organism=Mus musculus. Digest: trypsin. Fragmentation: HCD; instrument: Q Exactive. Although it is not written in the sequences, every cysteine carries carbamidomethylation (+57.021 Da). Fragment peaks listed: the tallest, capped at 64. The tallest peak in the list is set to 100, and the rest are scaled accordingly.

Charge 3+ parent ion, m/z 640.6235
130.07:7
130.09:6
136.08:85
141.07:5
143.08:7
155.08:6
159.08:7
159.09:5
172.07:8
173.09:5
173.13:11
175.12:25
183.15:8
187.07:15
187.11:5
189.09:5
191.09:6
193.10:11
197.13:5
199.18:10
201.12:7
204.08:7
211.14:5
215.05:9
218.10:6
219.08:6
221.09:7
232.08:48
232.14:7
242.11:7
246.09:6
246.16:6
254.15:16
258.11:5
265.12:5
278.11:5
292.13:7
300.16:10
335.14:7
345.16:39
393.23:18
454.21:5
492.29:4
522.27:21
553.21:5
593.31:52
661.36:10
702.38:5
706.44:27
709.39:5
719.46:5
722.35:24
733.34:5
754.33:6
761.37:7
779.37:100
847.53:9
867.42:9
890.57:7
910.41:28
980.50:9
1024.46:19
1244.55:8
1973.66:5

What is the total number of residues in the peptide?
17 amino acid residues.

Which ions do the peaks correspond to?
{"imm. Y": 136.08, "internal-GE-CO": 159.08, "internal-IS-CO": 173.13, "y1": 175.12, "internal-GE": 187.07, "internal-SM-CO": 191.09, "internal-GY-CO": 193.10, "internal-IS": 201.12, "a2": 204.08, "internal-NM-CO": 218.10, "internal-SM": 219.08, "internal-GY": 221.09, "b2": 232.08, "internal-NM": 246.09, "y2": 246.16, "internal-GEA": 258.11, "internal-YN": 278.11, "internal-GYN": 335.14, "b3": 345.16, "y3": 393.23, "y4": 522.27, "y5": 593.31, "y6": 722.35, "b7": 733.34, "y7": 779.37, "y8": 910.41, "y9": 1024.46}

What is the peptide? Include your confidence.
1. ACLISMGYNMGEAEFAR (secure, 99%)

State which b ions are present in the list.
b2, b3 and b7.